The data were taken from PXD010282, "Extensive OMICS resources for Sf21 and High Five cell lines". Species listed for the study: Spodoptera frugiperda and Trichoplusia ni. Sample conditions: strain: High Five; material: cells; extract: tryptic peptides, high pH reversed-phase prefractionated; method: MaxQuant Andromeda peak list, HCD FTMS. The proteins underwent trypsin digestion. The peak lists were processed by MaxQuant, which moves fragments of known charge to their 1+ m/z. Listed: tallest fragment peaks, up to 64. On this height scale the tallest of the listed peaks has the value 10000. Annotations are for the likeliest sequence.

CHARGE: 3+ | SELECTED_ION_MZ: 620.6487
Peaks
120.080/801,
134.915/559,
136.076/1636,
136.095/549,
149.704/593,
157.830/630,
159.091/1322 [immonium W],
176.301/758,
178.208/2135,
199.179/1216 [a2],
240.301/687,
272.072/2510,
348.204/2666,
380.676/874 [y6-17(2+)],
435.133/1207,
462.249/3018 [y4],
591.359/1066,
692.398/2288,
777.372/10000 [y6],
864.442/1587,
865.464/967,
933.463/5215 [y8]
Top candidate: LISAGEDGALGVWEMGVR - about even
Neutral mass: 1858.924 Da